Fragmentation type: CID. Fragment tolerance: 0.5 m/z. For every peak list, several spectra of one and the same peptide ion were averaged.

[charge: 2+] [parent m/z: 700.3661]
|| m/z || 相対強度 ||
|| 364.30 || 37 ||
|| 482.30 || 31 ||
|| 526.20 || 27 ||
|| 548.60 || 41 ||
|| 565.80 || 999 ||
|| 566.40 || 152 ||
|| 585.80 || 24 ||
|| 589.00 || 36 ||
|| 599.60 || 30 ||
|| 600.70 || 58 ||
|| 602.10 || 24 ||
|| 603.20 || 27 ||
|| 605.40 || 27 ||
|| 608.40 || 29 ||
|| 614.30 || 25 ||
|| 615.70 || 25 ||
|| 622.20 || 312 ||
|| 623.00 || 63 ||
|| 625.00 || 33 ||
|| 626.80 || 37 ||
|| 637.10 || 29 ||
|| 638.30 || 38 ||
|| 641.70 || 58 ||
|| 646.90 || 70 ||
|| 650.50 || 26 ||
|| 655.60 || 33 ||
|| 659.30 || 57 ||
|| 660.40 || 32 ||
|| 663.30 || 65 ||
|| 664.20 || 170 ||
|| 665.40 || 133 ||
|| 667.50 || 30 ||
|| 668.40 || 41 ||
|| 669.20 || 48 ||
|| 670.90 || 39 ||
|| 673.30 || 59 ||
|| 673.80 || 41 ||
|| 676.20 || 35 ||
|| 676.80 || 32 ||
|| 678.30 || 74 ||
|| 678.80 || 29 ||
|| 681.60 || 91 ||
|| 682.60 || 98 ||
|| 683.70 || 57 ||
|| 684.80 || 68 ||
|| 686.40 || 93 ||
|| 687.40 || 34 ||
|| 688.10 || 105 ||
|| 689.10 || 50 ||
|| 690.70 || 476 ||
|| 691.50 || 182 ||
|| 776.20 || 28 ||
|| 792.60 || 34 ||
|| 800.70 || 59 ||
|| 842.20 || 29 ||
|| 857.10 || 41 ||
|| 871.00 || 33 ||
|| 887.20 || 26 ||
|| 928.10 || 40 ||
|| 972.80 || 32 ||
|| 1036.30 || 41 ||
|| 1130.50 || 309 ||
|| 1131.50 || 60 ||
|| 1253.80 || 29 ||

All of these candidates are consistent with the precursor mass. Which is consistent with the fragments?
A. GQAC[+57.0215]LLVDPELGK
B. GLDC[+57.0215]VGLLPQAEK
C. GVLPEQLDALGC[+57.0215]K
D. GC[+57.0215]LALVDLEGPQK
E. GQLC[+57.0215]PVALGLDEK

Option C, GVLPEQLDALGC[+57.0215]K.

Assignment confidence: very strong
Fragment ions: y10++ = 565.80, y11++ = 622.20, y10 = 1130.50, y6 = 663.30, y10 M+1 = 1131.50, y3 = 364.30, b12 = 1253.80